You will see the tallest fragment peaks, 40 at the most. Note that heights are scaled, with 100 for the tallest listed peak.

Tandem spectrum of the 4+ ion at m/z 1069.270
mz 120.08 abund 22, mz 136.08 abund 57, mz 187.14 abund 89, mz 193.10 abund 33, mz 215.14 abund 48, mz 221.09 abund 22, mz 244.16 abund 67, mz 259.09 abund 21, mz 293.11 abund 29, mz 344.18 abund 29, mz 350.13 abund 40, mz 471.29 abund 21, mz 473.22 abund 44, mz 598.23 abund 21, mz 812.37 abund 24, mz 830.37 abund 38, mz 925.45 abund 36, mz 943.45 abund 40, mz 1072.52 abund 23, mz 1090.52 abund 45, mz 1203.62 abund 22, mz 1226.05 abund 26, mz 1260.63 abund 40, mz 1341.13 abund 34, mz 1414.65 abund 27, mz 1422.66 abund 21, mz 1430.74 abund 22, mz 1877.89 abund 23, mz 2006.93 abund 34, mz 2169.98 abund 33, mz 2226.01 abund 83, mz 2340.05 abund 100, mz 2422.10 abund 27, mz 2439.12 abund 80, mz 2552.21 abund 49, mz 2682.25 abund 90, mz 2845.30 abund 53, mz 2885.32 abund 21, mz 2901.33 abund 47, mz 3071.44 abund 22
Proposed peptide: TIEEIEDLFLGLGYEIVNGYEVEQDHYNFEMLNLPK
Confidence: probable, 90%
Competing matches: none found
Formula: C195H289N43O63S
Calculated mass: 4273.0453 Da
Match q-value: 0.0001
Measured neutral mass: 4273.051 Da
Peak identities:
mz,ion
2340.05,y19
187.14,a2
2226.01,y18
2439.12,y20
244.16,y2
136.08,imm. Y
2552.21,y21
215.14,b2
2901.33,y24
1090.52,b9
473.22,b4
1260.63,b11
943.45,b8
350.13,internal GYE
830.37,b7
925.45,b8-H2O
2006.93,b34-H2O++
1341.13,y22++
193.10,internal GY-CO
293.11,internal YE
344.18,b3
2422.10,y20-NH3
812.37,b7-H2O
1072.52,b9-H2O
120.08,imm. F
221.09,internal GY
3071.44,y26
1203.62,b10
1430.74,b13
1422.66,y23++
471.29,y4
259.09,internal EE

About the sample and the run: Sample source (organism): Staphylococcus aureus. Sample details: extract: insoluble protein fraction, trypsin digest. Protease for the digest: trypsin. For these measurements the instrument was Q Exactive.